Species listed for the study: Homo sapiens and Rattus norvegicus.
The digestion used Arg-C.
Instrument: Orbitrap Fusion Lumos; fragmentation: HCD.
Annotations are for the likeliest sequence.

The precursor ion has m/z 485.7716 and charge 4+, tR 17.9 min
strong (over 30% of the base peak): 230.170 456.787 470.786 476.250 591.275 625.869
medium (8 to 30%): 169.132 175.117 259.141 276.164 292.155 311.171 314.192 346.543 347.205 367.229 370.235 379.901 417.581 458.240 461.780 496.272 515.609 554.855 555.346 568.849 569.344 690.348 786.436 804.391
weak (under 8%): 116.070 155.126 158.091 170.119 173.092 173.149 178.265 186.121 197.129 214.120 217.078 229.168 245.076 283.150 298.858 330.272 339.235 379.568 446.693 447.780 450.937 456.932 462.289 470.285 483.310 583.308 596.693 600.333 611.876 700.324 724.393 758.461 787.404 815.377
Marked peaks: {"158.091": "y1-NH3", "169.132": "int PV-CO", "173.092": "int AT", "175.117": "y1", "197.129": "int PV", "214.120": "int VN", "230.170": "whole tag", "245.076": "int DE", "259.141": "y2-NH3", "276.164": "y2", "283.150": "b3-H2O++", "292.155": "b3++", "311.171": "int PVN", "314.192": "b4+++", "339.235": "a1", "346.543": "b5+++", "347.205": "y3", "367.229": "b1", "379.568": "b6+++", "379.901": "b6+++ isotope", "417.581": "b7+++", "458.240": "y4-H2O", "461.780": "b4-H2O++", "470.786": "b4++", "476.250": "y4", "496.272": "b2", "568.849": "b6++", "583.308": "b3", "591.275": "y5", "625.869": "b7++", "690.348": "y6", "724.393": "b9-NH3++", "804.391": "y7"}
Candidate peptides:
  (tmt)-HESK(tmt)PVNVDEATR: 0.99
Modified residues: a TMT 6/10/11-plex tag on the N-terminus and a TMT 6/10/11-plex tag on K4
Chemical formula: C77[13C]8H140N22[15N]2O27
Monoisotopic mass: 1939.0529 Da
Intensity explained: 75%
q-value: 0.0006
Protein: Ribosomal biogenesis factor (RBIS, Q8N0T1)
Taxon: Homo sapiens
Observed mass: 1939.057 Da
Stretches of unproven order: none